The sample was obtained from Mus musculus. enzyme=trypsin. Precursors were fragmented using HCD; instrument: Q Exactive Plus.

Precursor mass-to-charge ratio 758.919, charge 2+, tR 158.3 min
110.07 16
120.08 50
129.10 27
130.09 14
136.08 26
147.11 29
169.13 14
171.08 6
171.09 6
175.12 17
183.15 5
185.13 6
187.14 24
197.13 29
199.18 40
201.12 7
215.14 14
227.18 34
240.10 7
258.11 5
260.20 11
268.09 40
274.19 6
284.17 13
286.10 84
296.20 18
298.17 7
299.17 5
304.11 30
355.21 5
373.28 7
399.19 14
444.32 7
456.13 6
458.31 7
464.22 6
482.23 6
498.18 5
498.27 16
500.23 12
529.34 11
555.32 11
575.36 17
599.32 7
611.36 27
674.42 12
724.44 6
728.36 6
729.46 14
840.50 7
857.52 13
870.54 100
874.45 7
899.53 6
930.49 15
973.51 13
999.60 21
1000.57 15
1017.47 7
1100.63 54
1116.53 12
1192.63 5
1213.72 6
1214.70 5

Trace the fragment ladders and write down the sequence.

Neutral precursor mass: 1515.823 Da, from m/z 758.919 at charge 2+.

From the C-terminus, the y series, with water plus one proton (19.018) as its origin:
y1 147.11: +128.09 = K
y2 260.20: +113.09 = L/I
y3 373.28: +113.08 = L/I
y4 444.32: +71.04 = A
y5 575.36: +131.04 = M
y6 674.42: +99.06 = V
y8 870.54: +196.12 = a gap (could be P + V, in either order)
y9 999.60: +129.06 = E
y10 1100.63: +101.03 = T
y11 1213.72: +113.09 = L/I
Subtract the last y ion from the whole peptide (MH+): 303.11 = a gap (residues unknown)

These singly charged ions give only part of the sequence: [gap 303.11]LTE[gap 196.12]VMALLK. Any L could be I.

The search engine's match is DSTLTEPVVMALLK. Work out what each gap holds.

303.11 Da is DST, whose residues add up to 303.107.
196.12 Da is PV, whose residues add up to 196.121.
Peptide mass: 1515.822 Da (calculated).

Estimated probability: 99%
Ion assignments: y1-18 (129.10) | y1-17 (130.09) | y1 (147.11) | y2 (260.20) | b3-18 (286.10) | internal PVV (296.20) | b3 (304.11) | y3 (373.28) | b4-18 (399.19) | y4 (444.32) | internal PVVMA (498.27) | b5-18 (500.23) | y5 (575.36) | internal PVVMAL (611.36) | y6 (674.42) | y8 (870.54) | y9 (999.60) | y10 (1100.63) | y11 (1213.72)